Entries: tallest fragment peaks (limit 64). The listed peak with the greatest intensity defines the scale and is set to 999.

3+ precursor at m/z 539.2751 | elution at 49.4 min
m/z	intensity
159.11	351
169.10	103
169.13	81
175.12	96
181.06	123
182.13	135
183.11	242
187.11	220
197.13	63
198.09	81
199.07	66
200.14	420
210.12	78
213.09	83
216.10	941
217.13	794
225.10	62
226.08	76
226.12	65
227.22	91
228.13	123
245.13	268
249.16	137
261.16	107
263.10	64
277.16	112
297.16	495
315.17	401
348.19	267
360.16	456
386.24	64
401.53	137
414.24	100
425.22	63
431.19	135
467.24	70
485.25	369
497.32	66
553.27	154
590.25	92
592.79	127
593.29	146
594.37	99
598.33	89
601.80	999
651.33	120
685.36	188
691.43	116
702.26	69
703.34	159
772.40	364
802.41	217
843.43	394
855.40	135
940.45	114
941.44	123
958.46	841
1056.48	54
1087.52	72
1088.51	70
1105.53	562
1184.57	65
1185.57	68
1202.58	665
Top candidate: VSQVPFDASSLHSNK - 0.99
Modifications: none | Precursor error: +2.0 ppm | Share of listed intensity explained: 82% | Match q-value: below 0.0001 | Protein's organism: Danio rerio | Measured neutral mass: 1614.803 Da
Labelled peaks: y11++ (601.80) | SQ internal (216.10) | y9+ (958.46) | PF-CO internal (217.13) | y11+ (1202.58) | y10+ (1105.53) | b3-H2O+ (297.16) | PFD internal (360.16) | QV-CO internal (200.14) | b3+ (315.17) | y8+ (843.43) | y4+ (485.25) | y7+ (772.40) | a2+ (159.11) | PF internal (245.13) | y3+ (348.19) | b2+ (187.11) | y6+ (685.36) | y10++ (553.27) | y11-NH3++ (593.29) | PFDA internal (431.19) | y11-H2O++ (592.79) | QV internal (228.13) | y9-NH3+ (941.44) | y12++ (651.33) | y9-H2O+ (940.45) | y2+ (261.16) | b2-H2O+ (169.10) | b4+ (414.24) | y5+ (598.33) | VP-CO internal (169.13) | SQ-H2O internal (198.09) | y10-H2O+ (1087.52) | y4-H2O+ (467.24) | y10-NH3+ (1088.51) | y11-H2O+ isotope (1185.57) | y11-H2O+ (1184.57) | a4+ (386.24) | FD internal (263.10) | VP internal (197.13) | SSLH internal (425.22) | HS internal (225.10)

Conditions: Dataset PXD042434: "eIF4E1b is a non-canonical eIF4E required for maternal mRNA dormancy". In terms of species, the sample is from Danio rerio. For digestion, trypsin was used. MS/MS fragmentation: HCD.